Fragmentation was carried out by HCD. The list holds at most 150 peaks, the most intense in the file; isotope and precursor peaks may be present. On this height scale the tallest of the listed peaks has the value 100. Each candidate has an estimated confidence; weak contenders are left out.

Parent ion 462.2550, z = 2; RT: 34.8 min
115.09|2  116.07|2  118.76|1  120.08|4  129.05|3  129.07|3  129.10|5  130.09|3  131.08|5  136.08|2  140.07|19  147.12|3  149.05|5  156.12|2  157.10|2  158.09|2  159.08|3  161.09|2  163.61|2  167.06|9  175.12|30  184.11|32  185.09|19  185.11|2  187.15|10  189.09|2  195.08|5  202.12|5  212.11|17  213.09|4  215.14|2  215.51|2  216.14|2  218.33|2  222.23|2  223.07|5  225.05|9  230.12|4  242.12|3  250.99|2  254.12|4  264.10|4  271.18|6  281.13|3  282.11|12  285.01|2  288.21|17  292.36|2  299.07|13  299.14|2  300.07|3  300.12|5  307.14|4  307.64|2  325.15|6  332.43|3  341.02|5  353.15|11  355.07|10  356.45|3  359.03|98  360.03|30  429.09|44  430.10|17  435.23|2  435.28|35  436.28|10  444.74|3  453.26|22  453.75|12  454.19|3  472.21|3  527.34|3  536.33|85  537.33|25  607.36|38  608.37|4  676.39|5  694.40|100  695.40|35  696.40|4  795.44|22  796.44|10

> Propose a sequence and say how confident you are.
QTSATFLR (confident, 99%)

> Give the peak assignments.
175.12 [y_1 +R]; 288.21 [y_2 +L]; 435.28 [y_3 +F]; 536.33 [y_4 +T]; 607.36 [y_5 +A]; 694.40 [y_6 +S]; 795.44 [y_7 +T]; 230.12 [b_2 +QT]; 158.09 [y_1-NH3]; 271.18 [y_2-NH3]; 676.39 [y_6-H2O]; 212.11 [b_2-H2O]; 213.09 [b_2-NH3]; 299.14 [b_3-H2O]; 300.12 [b_3-NH3]; 472.21 [b_5-NH3]; 202.12 [a_2]; 131.08 [int(SA-CO)]; 159.08 [int(SA)]; 161.09 [int(TS-CO)]; 189.09 [int(TS)]; 120.08 [F immonium]; 436.28 [y_3 M+1]; 537.33 [y_4 M+1]; 608.37 [y_5 M+1]; 695.40 [y_6 M+1]; 696.40 [y_6 M+2]; 796.44 [y_7 M+1]

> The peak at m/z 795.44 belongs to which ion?
mz=795.44; ion=y_7; description=the last 7 residues (TSATFLR), charge 1+